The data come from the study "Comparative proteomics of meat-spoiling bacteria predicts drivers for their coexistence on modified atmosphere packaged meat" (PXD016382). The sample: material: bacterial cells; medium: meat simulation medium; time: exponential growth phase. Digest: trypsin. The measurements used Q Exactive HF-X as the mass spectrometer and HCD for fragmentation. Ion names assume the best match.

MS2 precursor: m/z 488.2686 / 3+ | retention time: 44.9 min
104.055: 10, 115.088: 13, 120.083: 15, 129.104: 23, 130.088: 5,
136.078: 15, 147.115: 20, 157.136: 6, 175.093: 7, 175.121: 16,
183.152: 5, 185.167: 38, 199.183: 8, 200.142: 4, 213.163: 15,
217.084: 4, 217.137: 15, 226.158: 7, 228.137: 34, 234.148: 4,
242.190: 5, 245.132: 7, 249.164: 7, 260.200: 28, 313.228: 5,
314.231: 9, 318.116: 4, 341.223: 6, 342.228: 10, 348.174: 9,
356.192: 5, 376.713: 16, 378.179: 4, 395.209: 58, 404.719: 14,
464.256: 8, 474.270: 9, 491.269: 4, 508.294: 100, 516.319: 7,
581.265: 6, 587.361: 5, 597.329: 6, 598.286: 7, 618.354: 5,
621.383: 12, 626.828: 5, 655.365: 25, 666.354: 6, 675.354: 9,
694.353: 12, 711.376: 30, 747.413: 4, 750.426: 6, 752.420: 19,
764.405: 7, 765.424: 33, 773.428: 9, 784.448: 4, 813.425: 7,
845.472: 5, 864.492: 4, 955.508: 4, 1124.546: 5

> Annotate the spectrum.
- y(1), 175.121
- y(3), 395.209
- y(4), 508.294
- y(5), 655.365
- y(6), 752.420
- y(6)^2, 376.713
- y(9), 1124.546
- y(10)^2, 626.828
- y(11)^2, 675.354
- b(5), 597.329
- b(6), 711.376
- b(6)^2, 356.192
- b(7)^2, 404.719
- b(8), 955.508
- y(3)-NH3, 378.179
- y(4)-NH3, 491.269
- y(11)-H2O^2, 666.354
- b(6)-NH3, 694.353
- a(2), 183.152
- PF-CO internal, 217.137
- PK internal, 226.158
- PF internal, 245.132
- F immonium, 120.083
- Y immonium, 136.078

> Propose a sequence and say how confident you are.
LPKEENPFLGYR
Probability correct: 99%